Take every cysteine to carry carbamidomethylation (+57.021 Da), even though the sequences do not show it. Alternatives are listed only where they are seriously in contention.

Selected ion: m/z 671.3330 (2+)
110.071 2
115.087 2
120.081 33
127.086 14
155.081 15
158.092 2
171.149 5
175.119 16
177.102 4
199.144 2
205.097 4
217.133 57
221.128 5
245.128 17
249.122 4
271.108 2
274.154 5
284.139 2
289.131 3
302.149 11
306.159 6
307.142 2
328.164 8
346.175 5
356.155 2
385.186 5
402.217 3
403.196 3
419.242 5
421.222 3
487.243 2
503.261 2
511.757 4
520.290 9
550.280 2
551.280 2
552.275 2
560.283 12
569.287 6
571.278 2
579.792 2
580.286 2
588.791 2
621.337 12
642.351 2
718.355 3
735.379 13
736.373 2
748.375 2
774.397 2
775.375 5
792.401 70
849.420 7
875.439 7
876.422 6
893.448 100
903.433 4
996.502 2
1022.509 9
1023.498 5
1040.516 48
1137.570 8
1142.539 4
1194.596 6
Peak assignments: y1 +R at 175.119; y2 +M at 306.159; y3 +L at 419.242; y4 +T at 520.290; y5 +T at 621.337; y6 +N at 735.379; y7 +G at 792.401; y8 +T at 893.448; y9 +F at 1040.516; y10 +P at 1137.570; y10++ at 569.287; y11 +G at 1194.596; b2 +FG at 205.097; b3 +P at 302.149; y1-NH3 at 158.092; y2-NH3 at 289.131; y3-NH3 at 402.217; y4-NH3 at 503.261; y6-NH3 at 718.355; y7-H2O at 774.397; y7-NH3 at 775.375; y8-H2O at 875.439; y8-NH3 at 876.422; y9-H2O at 1022.509; y9-NH3 at 1023.498; y9-H2O++ at 511.757; y10-H2O++ at 560.283; y11-H2O++ at 588.791; b3-H2O at 284.139; a2 at 177.102; a3 at 274.154; GP-CO internal at 127.086; GP internal at 155.081; PF-CO internal at 217.133; FT-CO internal at 221.128; PF internal at 245.128; FT internal at 249.122; PFT-H2O internal at 328.164; PFT internal at 346.175; GPFT internal at 403.196; immonium F at 120.081
Top hit: FGPFTGNTTLMR (99%)
Mods: none
Precursor error: -2.4 ppm
Intensity explained: 90%
Bond coverage: 11 of 11
Measured neutral mass: 1340.651 Da

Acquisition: Conditions of this sample: run type: standard. Which fragmentation method? HCD. Origin: chemical peptide synthesis.